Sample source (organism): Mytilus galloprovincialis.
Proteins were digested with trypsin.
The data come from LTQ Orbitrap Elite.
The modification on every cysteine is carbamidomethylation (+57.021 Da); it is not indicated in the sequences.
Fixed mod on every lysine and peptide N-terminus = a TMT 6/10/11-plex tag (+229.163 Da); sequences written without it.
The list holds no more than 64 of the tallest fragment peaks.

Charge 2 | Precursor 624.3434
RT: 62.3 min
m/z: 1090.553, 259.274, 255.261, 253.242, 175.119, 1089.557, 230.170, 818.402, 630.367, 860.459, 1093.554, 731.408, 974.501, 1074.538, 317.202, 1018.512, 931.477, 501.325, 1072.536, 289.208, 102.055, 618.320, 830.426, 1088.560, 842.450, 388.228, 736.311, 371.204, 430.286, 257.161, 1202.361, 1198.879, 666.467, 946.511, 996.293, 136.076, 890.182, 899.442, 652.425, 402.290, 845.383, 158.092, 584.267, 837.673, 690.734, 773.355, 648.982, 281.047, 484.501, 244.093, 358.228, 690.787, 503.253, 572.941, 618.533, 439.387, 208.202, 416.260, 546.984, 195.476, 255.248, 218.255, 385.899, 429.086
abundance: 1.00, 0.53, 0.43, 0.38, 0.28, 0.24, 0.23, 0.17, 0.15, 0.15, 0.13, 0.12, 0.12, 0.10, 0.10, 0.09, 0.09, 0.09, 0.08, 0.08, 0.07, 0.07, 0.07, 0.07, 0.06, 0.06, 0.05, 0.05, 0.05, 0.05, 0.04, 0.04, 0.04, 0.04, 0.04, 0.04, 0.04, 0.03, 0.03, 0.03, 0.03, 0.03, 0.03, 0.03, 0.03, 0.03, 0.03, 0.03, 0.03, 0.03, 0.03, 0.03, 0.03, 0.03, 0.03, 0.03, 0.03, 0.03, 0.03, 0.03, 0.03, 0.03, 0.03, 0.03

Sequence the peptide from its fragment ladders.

The neutral mass calculated from the precursor m/z 624.3434 and charge 2+ is 1246.672 Da.

y series (read from the C-terminus; start 19.018, water plus a proton):
y1 175.119: +156.101 = R
y3 388.228: +213.109 = possibly G + R, or N + V (order not shown)
y5 618.320: +230.092 = possibly E + T, or M + V (order not shown)
y7 818.402: +200.082 = possibly A + E (order not shown)
y8 931.477: +113.075 = L/I
Whole peptide (MH+) minus the last y ion: 316.20 = S with the terminal +229.16

b series, read from the N-terminus, beginning at a proton (1.007):
b1 317.202: +316.195 = S with the terminal +229.16
b2 430.286: +113.084 = L/I
b3 501.325: +71.039 = A
b4 630.367: +129.042 = E
b5 731.408: +101.041 = T
b6 860.459: +129.051 = E
b7 974.501: +114.042 = N
From the end of the b ladder to the whole peptide (MH+, less water): 255.17 = possibly R + V (order not shown)

Joining the ladders at b 974.501 and y 175.119: 99.07 = V

SLAETENVR, calculated mass 1246.672 Da, is the peptide that was matched. Telling L from I takes more than these masses.

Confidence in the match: confident, 99%
Matched peaks: 102.055 (imm E), 158.092 (y(1)-NH3), 175.119 (y(1)), 230.170 (cleaved tag), 257.161 (y(2)-NH3), 289.208 (a(1)), 317.202 (b(1)), 371.204 (y(3)-NH3), 388.228 (y(3)), 402.290 (a(2)), 430.286 (b(2)), 501.325 (b(3)), 618.320 (y(5)), 630.367 (b(4)), 731.408 (b(5)), 818.402 (y(7)), 842.450 (b(6)-H2O), 860.459 (b(6)), 931.477 (y(8)), 974.501 (b(7))